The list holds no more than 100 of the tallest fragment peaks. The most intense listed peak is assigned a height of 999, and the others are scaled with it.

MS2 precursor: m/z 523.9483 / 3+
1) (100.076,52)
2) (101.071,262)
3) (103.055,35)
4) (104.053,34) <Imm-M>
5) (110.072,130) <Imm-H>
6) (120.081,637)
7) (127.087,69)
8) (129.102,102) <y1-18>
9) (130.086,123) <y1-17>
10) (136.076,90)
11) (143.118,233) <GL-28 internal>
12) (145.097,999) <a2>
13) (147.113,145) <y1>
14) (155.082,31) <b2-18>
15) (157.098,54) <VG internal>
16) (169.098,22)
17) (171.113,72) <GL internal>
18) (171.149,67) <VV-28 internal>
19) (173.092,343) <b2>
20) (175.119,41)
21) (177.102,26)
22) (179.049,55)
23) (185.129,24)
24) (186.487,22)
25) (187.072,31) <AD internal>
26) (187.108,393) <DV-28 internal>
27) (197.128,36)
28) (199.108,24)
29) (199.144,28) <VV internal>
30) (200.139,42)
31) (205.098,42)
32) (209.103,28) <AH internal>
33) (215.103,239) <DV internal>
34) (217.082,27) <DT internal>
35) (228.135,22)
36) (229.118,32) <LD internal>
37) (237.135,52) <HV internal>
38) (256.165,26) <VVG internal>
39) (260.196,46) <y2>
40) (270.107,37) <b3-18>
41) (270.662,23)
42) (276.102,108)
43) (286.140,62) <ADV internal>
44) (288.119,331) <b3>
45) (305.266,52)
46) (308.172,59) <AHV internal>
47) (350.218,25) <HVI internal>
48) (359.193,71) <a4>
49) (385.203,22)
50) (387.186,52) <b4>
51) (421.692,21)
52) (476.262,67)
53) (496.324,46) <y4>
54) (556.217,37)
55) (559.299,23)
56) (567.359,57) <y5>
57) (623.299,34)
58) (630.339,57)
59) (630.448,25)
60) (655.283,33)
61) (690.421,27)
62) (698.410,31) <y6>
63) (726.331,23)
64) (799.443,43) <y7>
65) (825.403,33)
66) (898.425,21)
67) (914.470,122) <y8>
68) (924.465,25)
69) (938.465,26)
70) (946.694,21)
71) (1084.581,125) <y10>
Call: TADVVGLDTMAHVIK (0.99)
Modified residues: none; Chemical formula: C68H116N18O22S; Precursor error: -0.1 ppm; Share of listed intensity explained: 66%; Bond coverage: 11 of 14; Protein's organism: Cupriavidus necator; Order not fixed by the main ion series: T1-A2, G6-L7, H12-V13

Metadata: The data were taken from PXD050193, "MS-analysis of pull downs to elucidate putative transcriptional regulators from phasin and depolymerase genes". The sample was sourced from Cupriavidus necator H16. The enzyme used for digestion was trypsin. Spectra from Q Exactive HF. Charge deconvolution was applied to those fragments whose charge was readable.